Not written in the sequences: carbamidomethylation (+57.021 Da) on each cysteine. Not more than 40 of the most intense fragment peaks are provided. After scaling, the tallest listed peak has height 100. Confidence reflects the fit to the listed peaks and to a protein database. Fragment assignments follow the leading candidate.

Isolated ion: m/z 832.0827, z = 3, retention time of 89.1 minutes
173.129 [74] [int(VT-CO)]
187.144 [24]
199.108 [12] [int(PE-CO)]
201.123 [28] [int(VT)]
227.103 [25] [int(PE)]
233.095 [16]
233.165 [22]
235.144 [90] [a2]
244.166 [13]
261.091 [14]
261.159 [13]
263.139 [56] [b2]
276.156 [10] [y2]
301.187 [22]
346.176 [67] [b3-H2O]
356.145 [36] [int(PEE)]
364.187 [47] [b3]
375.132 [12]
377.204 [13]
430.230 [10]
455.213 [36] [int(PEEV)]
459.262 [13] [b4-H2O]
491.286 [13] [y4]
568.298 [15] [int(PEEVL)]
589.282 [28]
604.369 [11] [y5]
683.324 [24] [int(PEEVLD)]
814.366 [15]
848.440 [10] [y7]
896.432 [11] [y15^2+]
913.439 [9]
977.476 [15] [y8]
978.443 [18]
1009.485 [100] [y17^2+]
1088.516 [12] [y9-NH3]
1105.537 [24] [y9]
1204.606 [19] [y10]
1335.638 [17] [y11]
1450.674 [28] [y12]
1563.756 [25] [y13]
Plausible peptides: {"YVTIPEEVLDMVQEEDLSKEK": "high"}
Modified residues: none
Calculated monoisotopic mass: 2493.2196 Da
Mass error: +2.7 ppm
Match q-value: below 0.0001
Species: Ectocarpus siliculosus
Precursor neutral mass: 2493.226 Da
Order taken from the database: Y1-V2, P5-E6, E7-V8, E15-D16, S18-K19, E20-K21

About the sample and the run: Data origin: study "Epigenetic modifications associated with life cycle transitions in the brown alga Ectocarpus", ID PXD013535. This one is from Ectocarpus siliculosus. Recorded for this sample: strain: Ec32; material: histones from isolated nuclei; extract: acid-extracted histones, SDS-PAGE gel band, protease digest. Protein digestion was performed with trypsin. Fragmentation was carried out by HCD, with Q Exactive HF-X as the instrument.